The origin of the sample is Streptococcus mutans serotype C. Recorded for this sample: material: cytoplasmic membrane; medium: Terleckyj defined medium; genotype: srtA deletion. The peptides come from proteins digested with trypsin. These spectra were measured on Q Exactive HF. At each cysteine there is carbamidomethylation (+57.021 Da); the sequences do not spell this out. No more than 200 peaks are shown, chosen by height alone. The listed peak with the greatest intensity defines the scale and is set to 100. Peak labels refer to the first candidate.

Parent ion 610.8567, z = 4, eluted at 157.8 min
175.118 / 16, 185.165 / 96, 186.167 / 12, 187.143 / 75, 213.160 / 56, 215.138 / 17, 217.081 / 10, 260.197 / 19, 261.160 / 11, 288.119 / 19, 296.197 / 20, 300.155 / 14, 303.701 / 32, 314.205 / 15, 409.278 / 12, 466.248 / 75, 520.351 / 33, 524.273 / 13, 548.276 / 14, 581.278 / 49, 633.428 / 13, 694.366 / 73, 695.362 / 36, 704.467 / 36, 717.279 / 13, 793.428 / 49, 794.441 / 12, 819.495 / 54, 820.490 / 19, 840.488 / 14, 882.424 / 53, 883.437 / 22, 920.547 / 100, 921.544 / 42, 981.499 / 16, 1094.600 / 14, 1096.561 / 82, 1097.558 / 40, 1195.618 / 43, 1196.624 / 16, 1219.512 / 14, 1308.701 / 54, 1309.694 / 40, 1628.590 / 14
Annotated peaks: {"920.547": "y8+", "185.165": "a2+", "187.143": "y3++", "213.160": "b2+", "1308.701": "b12+", "819.495": "y7+", "921.544": "y8+ isotope", "1309.694": "b12+ isotope", "704.467": "y6+", "520.351": "y4+", "296.197": "b3-H2O+", "288.119": "internal-TDA", "260.197": "y2+", "215.138": "internal-TI", "314.205": "b3+", "840.488": "b8+", "633.428": "y5+", "409.278": "b4-H2O+", "186.167": "a2+ isotope", "261.160": "internal-LF", "217.081": "internal-TD"}
Ranked matches:
1. IVTIDAARPLEEVITDALFIIK - 99%
Monoisotopic mass: 2439.3989 Da
Precursor mass error: -0.5 ppm
Explained intensity: 51%
Backbone bonds with an ion: 11 of 21
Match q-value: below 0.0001
Taxon: Streptococcus mutans
Likely also present: EGLMTTIHAYTGDQMVLDGPHR, charge 4, m/z 611.29; its peaks: y1+ 175.118, b3+ 300.155, y4+ 466.248, y5+ 581.278, y7+ 793.428